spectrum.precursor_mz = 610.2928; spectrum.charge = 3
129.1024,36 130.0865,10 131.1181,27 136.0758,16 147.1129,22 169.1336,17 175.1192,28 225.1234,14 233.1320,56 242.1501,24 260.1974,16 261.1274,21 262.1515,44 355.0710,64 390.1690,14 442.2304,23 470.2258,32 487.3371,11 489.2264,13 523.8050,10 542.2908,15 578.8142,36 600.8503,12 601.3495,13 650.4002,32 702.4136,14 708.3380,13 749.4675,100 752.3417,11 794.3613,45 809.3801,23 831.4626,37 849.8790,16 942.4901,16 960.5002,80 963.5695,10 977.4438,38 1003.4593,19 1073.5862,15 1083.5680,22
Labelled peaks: y1+ at 175.1192; b2-NH3+ at 225.1234; b2+ at 242.1501; y2+ at 262.1515; y12++ at 708.3380; y14++ at 794.3613; y7+ at 809.3801; y15-NH3++ at 849.8790; y8+ at 1003.4593
Putative peptide: LQGDANNLH[Carbamidomethyl]GFEVDSR (prob. 0.30)

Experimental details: This sample is of Homo sapiens origin. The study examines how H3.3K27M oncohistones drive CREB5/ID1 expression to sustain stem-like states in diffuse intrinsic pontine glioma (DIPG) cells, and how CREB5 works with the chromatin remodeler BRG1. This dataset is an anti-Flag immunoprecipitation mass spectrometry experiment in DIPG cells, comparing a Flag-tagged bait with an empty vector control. Whole cell lysates pulled down with anti-Flag affinity gel; eluates run on SDS-PAGE, Coomassie-stained, all bands excised and in-gel digested; LC-MS/MS on Q Exactive HF; proteins searched against human UniProt at 1% FDR. Sample conditions: material: cells; extract: anti-Flag immunoprecipitation. Digestion enzyme: trypsin. Spectra were acquired by HCD fragmentation; the instrument was Q Exactive HF.